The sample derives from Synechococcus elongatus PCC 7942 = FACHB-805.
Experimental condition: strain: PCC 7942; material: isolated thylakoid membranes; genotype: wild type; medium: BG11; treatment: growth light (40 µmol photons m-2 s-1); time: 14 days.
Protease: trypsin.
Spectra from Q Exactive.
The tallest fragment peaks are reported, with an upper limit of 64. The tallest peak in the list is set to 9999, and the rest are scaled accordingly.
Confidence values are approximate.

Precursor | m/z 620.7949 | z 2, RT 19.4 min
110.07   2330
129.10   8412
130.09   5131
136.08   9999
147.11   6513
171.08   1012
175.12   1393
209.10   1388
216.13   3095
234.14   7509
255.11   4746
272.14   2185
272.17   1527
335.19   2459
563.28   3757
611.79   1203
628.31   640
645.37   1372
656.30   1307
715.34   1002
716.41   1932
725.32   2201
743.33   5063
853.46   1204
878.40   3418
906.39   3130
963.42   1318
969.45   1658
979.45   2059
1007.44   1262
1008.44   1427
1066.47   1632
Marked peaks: {"147.11": "y1 +K", "234.14": "y2 +S", "335.19": "y3 +T", "969.45": "y9", "563.28": "y10^2+ +R", "272.14": "b2 +DR", "656.30": "b6", "743.33": "b7 +S", "906.39": "b8 +Y", "1007.44": "b9 +T", "129.10": "y1-18", "130.09": "y1-17", "216.13": "y2-18", "255.11": "b2-17", "725.32": "b7-18", "628.31": "a6", "715.34": "a7", "878.40": "a8", "979.45": "a9", "611.79": "parent-18^2+", "136.08": "Imm-Y", "1008.44": "b9 M+1"}
Hits:
#1 DRPSEASYTSK, 0.99
PTMs: none
Formula: C51H81N15O21
Mass error: +1.7 ppm
Share of listed intensity explained: 84%
Protein: Histidine biosynthesis bifunctional protein HisIE (hisI, Q31LP4)
Taxon: Synechococcus elongatus
Precursor neutral mass: 1239.575 Da